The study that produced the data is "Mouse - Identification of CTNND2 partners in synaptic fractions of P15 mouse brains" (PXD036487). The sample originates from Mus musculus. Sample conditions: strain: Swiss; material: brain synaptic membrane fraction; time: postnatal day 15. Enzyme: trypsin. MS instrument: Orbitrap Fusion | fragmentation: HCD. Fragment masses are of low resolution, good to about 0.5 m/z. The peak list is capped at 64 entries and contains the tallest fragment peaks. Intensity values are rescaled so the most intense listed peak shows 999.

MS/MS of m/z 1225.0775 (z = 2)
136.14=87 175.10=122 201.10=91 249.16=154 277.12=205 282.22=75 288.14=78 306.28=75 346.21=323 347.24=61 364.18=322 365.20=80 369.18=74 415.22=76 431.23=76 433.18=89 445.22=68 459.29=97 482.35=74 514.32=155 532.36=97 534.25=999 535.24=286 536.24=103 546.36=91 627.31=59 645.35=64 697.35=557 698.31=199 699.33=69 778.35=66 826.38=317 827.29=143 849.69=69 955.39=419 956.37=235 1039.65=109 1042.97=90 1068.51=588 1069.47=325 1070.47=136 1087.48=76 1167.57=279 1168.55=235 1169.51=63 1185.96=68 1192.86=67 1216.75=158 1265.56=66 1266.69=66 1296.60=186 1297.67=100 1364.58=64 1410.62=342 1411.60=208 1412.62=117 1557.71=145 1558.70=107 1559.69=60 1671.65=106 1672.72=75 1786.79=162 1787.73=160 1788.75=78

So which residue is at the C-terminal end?
Arginine (R)

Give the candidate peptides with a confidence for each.
LYSLSVDNFNEVLEEYPMMR, probability 99%

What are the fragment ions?
imm(Y) 136.14, y1 175.10, a2 249.16, b2 277.12, y2-H2O 288.14, y2 306.28, b3-H2O 346.21, b3 364.18, b3 13C 365.20, b4-H2O 459.29, y4 534.25, y4 13C 535.24, b5-H2O 546.36, b6-H2O 645.35, y5 697.35, y5 13C 698.31, b7 778.35, y6 826.38, y6 13C 827.29, y7 955.39, y7 13C 956.37, b9 1039.65, y8 1068.51, y8 13C 1069.47, y18++ 1087.48, y9 1167.57, b11-NH3 1265.56, b11-NH3 13C 1266.69, y10 1296.60, y10 13C 1297.67, b12-NH3 1364.58, y11 1410.62, y11 13C 1411.60, y12 1557.71, y12 13C 1558.70, y13 1671.65, y13 13C 1672.72, y14 1786.79, y14 13C 1787.73

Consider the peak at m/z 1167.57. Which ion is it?
m/z 1167.57: y9, the last 9 residues (VLEEYPMMR), charge 1+.

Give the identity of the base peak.
m/z 534.25 corresponds to y4, i.e. the last 4 residues (PMMR), charge 1+.